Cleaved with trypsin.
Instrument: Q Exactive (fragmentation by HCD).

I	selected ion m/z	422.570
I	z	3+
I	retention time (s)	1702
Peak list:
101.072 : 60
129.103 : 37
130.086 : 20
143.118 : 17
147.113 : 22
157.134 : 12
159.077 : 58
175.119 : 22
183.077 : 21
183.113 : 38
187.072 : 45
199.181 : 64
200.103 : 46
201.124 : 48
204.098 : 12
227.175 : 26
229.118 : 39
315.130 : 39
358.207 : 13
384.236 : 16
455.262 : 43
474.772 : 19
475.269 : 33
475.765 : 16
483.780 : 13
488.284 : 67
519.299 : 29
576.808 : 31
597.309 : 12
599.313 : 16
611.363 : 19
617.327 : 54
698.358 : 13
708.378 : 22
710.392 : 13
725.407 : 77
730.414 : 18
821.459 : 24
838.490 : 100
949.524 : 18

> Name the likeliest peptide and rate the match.
1. LDAQLNRPPNK - 0.99

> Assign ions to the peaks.
101.072 (immonium Q), 129.103 (y1-H2O+), 130.086 (y1-NH3+), 147.113 (y1+), 159.077 (int(DA-CO)), 187.072 (int(DA)), 200.103 (int(AQ)), 201.124 (a2+), 229.118 (b2+), 315.130 (int(DAQ)), 358.207 (y3+), 384.236 (int(LNR)), 455.262 (y4+), 475.269 (y8-NH3++), 483.780 (y8++), 519.299 (y9++), 576.808 (y10++), 611.363 (y5+), 708.378 (y6-NH3+), 725.407 (y6+), 821.459 (y7-NH3+), 838.490 (y7+), 949.524 (y8-NH3+)

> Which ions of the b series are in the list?
b2.

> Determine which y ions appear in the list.
y1, y3, y4, y5, y6, y7, y8, y9 and y10.

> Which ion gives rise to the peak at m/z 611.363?
The ion observed at m/z 611.363 is y5+. It represents the last 5 residues (RPPNK), charge 1+.